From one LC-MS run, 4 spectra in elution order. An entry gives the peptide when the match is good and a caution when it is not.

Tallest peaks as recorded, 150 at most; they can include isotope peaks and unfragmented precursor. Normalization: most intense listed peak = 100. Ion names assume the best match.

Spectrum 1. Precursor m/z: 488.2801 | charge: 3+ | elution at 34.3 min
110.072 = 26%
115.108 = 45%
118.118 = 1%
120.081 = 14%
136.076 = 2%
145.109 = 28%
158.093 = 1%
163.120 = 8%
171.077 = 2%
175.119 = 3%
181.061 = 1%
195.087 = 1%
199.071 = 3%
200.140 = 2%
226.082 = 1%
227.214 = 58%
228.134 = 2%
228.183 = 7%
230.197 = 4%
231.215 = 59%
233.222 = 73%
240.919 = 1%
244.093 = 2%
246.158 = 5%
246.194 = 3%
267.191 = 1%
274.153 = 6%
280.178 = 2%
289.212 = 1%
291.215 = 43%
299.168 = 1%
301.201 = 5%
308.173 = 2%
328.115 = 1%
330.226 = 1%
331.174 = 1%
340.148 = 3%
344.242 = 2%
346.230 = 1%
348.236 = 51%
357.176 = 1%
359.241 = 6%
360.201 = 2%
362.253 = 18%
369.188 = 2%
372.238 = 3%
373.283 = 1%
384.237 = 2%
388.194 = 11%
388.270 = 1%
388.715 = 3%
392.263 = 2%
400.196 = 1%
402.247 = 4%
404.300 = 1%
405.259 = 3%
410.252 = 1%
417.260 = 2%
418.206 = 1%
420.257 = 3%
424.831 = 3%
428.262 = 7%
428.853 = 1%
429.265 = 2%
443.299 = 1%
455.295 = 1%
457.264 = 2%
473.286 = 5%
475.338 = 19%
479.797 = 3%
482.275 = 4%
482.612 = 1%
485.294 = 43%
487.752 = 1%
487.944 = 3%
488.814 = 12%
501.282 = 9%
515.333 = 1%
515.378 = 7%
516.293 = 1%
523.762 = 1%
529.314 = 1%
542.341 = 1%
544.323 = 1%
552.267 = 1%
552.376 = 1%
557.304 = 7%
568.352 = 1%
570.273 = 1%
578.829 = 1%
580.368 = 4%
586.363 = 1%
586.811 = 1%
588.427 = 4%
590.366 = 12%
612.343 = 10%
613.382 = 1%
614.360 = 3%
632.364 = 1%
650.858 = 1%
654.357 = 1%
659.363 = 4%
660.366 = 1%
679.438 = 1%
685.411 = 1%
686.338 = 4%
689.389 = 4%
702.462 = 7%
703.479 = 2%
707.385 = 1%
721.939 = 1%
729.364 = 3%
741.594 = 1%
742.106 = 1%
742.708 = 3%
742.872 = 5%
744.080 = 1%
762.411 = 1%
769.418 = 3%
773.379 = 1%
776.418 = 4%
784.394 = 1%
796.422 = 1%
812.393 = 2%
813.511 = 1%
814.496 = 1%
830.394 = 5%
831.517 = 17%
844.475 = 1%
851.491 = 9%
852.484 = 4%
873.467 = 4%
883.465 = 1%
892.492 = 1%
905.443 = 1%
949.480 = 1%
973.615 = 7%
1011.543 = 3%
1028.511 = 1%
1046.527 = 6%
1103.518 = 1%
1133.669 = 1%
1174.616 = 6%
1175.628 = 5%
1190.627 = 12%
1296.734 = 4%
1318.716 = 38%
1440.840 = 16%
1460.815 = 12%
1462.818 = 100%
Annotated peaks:
y1 +K(+144.10)	291.215
y2 +E	420.257
y4 +GI	590.366
y6 +GD(+21.98)	784.394
y7 +V	883.465
b1 +(+144.10)-Y	308.173
b2 +K(+144.10)	580.368
b3 +V	679.438
b5 +GD(+21.98)	873.467
b8^2 +GIE	586.811
y2-H2O	402.247
y3-H2O	515.333
a1	280.178
a2	552.376
precursor-H2O^3	482.275
precursor	1462.818
immonium Y	136.076
cleaved tag	145.109
reporter ion	115.108
precursor-H2O^3 13C	482.612
Leading candidate: (+144.10)-YK(+144.10)VGDGIEK(+144.10) plus a sodium ion in place of a proton (+21.982 Da), site not determined
Reliability: 0.40

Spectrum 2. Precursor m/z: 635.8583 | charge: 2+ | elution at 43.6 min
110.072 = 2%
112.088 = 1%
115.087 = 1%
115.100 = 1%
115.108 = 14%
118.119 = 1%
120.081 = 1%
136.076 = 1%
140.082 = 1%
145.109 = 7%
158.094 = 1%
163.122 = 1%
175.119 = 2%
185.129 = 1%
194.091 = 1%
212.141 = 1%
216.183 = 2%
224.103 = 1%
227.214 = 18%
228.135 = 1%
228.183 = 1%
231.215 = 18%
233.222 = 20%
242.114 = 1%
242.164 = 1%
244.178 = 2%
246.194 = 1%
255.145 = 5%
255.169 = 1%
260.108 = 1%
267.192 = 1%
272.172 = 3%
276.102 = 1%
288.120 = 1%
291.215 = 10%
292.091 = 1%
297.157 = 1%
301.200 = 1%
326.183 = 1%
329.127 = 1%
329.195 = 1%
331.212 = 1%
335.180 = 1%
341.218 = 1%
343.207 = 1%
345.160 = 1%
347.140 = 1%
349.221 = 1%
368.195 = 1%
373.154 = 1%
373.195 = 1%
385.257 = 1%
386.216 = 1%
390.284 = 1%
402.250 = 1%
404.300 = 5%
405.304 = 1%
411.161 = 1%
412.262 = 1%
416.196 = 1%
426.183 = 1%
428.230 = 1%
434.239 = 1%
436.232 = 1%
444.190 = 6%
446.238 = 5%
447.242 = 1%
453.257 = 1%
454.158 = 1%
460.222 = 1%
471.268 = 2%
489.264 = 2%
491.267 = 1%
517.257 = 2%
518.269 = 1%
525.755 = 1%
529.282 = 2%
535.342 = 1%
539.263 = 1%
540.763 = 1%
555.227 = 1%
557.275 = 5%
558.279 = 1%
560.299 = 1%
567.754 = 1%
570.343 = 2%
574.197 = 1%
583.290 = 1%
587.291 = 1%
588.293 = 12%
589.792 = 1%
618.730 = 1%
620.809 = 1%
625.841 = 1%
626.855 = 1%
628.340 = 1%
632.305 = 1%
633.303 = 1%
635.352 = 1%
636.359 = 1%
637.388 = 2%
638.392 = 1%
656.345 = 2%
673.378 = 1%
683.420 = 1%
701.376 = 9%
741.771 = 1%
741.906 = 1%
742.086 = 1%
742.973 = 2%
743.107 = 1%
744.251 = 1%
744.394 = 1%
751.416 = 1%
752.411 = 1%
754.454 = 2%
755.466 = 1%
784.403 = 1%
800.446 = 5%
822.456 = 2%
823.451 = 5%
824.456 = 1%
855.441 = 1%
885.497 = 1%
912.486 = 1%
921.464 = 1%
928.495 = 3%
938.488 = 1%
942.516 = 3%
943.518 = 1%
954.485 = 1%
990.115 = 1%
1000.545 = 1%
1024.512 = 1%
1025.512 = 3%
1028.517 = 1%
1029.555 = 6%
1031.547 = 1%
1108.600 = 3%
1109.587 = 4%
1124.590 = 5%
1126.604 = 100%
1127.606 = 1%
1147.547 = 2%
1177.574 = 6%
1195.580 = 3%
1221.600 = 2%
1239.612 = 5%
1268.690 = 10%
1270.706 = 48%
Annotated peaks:
y1 +R	175.119
y2 +P	272.172
y3 +A	343.207
y4 +Q	471.268
y5 +V	570.343
y6 +I	683.420
y7 +A	754.454
y8 +M	885.497
y9 +G	942.516
y10 +S	1029.555
b1 +(+144.10)-P	242.164
b2 +S	329.195
b3 +G	386.216
b4 +M	517.257
b5 +A	588.293
b6 +I	701.376
b7 +V	800.446
b8 +Q	928.495
y1-NH3	158.094
y2-NH3	255.145
y3-NH3	326.183
y4-H2O	453.257
a2	301.200
a4	489.264
a5	560.299
a6	673.378
precursor-H2O^2	626.855
precursor	1270.706
immonium R-NH3	112.088
cleaved tag	145.109
reporter ion	115.108
y9 13C	943.518
Leading candidate: (+144.10)-PSGMAIVQAPR
Reliability: 0.99

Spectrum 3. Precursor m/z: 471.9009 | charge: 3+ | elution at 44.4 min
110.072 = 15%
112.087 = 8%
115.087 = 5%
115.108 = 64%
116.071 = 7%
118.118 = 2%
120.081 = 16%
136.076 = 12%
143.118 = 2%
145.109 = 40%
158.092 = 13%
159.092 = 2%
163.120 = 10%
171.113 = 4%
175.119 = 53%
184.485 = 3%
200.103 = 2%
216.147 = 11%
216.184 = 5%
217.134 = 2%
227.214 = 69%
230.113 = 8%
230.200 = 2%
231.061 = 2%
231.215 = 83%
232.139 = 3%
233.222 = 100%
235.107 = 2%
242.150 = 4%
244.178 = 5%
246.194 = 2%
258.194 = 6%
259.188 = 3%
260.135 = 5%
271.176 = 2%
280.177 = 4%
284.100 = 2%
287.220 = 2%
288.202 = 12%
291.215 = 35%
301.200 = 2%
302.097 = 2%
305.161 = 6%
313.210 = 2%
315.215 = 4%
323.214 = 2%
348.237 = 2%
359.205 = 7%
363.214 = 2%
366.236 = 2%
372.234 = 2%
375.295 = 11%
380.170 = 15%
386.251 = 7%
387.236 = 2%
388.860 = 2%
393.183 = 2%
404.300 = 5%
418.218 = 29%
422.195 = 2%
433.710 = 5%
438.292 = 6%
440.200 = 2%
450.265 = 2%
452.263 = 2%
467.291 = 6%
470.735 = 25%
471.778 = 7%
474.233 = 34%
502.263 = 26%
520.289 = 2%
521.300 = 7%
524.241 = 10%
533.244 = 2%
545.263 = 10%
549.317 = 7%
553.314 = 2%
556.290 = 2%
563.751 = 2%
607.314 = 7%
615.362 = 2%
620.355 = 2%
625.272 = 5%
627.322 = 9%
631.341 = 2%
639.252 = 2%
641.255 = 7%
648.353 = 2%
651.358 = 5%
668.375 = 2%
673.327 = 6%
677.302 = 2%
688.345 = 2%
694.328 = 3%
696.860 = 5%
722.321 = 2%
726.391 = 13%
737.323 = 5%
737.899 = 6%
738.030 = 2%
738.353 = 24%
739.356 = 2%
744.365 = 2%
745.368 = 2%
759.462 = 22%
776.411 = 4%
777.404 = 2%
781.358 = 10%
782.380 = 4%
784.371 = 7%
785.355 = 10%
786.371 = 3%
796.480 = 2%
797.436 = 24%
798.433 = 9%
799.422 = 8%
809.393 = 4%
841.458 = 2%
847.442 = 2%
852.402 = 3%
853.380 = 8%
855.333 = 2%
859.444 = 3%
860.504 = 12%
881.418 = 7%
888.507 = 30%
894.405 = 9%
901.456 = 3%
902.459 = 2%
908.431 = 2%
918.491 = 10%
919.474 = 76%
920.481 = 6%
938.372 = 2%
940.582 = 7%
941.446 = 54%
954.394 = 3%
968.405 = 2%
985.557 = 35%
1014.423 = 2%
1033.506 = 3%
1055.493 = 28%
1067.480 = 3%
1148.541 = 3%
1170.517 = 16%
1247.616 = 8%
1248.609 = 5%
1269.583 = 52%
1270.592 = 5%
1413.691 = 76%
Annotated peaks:
y1 +R	175.119
y2 +L	288.202
y4 +MT	520.289
y5 +Q	648.353
y7 +GA	776.411
y8 +A	847.442
y9 +A	918.491
y10 +D(+21.98)	1055.493
y11 +D	1170.517
b1 +(+144.10)-V	244.178
b2 +D	359.205
b8	894.405
y1-NH3	158.092
y2-NH3	271.176
y9-NH3	901.456
b6-H2O	677.302
a1	216.184
precursor	1413.691
immonium R-NH3	112.087
cleaved tag	145.109
reporter ion	115.108
y9-NH3 13C	902.459
Leading candidate: (+144.10)-VDDAAGAQMTLR, carrying a sodium ion in place of a proton (+21.982 Da) at an undetermined site
Reliability: 0.40

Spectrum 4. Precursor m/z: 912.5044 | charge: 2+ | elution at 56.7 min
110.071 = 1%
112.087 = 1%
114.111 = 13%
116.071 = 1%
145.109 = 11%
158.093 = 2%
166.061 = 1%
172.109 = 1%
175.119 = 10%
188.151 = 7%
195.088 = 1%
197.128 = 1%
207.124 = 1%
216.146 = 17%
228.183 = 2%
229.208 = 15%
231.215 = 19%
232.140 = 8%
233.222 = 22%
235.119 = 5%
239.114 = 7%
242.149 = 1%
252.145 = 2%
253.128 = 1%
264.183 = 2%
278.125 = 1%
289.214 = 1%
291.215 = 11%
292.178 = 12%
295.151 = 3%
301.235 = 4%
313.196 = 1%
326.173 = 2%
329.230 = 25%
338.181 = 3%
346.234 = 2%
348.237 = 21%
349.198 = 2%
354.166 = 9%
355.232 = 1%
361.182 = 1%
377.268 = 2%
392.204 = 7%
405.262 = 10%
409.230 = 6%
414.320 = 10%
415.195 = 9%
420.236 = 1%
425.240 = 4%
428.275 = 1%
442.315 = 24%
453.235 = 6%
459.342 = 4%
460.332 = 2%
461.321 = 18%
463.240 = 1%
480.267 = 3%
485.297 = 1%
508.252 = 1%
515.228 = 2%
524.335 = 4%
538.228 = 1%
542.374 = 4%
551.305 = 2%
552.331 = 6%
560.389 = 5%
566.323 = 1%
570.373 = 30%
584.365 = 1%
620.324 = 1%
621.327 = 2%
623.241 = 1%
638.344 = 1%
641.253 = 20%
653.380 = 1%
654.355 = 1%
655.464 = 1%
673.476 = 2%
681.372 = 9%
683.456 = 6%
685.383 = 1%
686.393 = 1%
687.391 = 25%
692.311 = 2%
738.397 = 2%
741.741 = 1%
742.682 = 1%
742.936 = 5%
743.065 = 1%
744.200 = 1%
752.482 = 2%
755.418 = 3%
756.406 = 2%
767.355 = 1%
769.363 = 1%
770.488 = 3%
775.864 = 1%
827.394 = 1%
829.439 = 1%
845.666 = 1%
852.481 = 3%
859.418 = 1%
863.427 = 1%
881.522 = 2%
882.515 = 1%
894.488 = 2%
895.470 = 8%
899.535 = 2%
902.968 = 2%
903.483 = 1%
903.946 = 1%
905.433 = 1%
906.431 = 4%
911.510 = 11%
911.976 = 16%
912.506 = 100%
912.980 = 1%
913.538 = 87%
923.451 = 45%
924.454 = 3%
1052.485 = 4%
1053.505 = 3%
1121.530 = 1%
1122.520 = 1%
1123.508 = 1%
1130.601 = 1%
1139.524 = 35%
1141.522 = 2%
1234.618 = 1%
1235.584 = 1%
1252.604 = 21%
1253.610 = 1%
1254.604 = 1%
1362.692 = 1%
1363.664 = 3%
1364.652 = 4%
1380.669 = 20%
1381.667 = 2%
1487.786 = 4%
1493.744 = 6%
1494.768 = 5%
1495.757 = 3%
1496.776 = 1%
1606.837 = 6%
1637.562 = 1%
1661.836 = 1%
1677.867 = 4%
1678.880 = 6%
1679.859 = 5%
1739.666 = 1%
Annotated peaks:
y1 +R	175.119
y3 +PH	409.230
y4 +A	480.267
y5 +A	551.305
y9	923.451
y10 +E	1052.485
y11 +S	1139.524
y12 +I	1252.604
y13 +Q	1380.669
y14 +L	1493.744
y15 +L	1606.837
b1 +(+144.10)-A	216.146
b2 +L	329.230
b3 +L	442.315
b4 +Q	570.373
b5 +I	683.456
b6 +S	770.488
b7 +E	899.535
y1-NH3	158.093
y2-NH3	295.151
y3-NH3	392.204
y4-NH3	463.240
y6-H2O	620.324
y9-H2O	905.433
y9-NH3	906.431
y12-NH3	1235.584
b6-H2O	752.482
b7-H2O	881.522
a1	188.151
a2	301.235
a3	414.320
a4	542.374
a5	655.464
int. PH-CO	207.124
int. PH	235.119
int. LQ	242.149
int. LLQ	355.232
int. PGMSAA	515.228
immonium H	110.071
immonium R-NH3	112.087
cleaved tag	145.109
reporter ion	114.111
y6-H2O 13C	621.327
y9 13C	924.454
y12 13C	1253.610
y12 13C2	1254.604
y13 13C	1381.667
Leading candidate: (+144.10)-ALLQISEPGMSAAPHR via the M+2 peak
Reliability: 0.90

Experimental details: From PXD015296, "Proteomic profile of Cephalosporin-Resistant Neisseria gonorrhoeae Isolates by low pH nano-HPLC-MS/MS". Derived from Neisseria gonorrhoeae. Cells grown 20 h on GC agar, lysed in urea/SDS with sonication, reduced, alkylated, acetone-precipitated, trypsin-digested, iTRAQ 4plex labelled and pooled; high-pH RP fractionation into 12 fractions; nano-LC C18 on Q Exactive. Sample details: material: cells; medium: GC agar; time: 20 h growth; extract: whole-cell lysate, tryptic peptides; itraq channels: reference strain ATCC 49226 (114) and three cephalosporin-resistant clinical isolates (115, 116, 117). Digested with trypsin. Spectrometer: Q Exactive.